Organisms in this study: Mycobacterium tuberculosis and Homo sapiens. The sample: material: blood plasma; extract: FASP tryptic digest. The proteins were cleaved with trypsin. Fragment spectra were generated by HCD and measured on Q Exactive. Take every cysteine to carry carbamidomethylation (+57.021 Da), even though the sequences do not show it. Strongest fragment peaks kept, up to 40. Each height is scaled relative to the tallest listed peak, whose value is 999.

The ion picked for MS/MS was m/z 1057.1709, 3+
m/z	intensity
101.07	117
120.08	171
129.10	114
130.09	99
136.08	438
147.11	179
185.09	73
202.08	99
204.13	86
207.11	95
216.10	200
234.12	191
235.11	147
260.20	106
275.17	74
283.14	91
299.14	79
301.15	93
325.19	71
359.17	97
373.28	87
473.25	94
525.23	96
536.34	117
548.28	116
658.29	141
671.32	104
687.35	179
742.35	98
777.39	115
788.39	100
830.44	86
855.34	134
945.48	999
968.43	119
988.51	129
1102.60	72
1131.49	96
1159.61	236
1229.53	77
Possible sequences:
1) NFPPSQDASGDLYTTSSQLTLPATQCLAGK with an M+1 precursor | 55%
2) NFPPSQDASGDLYTTSSQ(+0.98)LTLPATQCLAGK | 30%
Protein match: Immunoglobulin heavy constant alpha 1 (IGHA1, P01876); Protein's organism: Homo sapiens
Peak annotations, assuming the first:
101.07	117	imm(Q)
120.08	171	imm(F)
129.10	114	y1-H2O
130.09	99	y1-NH3
136.08	438	imm(Y)
147.11	179	y1
185.09	73	PS internal
202.08	99	?
204.13	86	y2
207.11	95	?
216.10	200	SQ internal
234.12	191	a2
235.11	147	?
260.20	106	?
275.17	74	y3
283.14	91	ATQ-H2O internal
299.14	79	?
301.15	93	ATQ internal
325.19	71	?
359.17	97	b3
373.28	87	?
473.25	94	y9^2+
525.23	96	PPSQD internal
536.34	117	?
548.28	116	y5
658.29	141	?
671.32	104	b6
687.35	179	?
742.35	98	?
777.39	115	y7
788.39	100	?
830.44	86	?
855.34	134	?
945.48	999	y9
968.43	119	?
988.51	129	?
1102.60	72	?
1131.49	96	?
1159.61	236	y11
1229.53	77	b12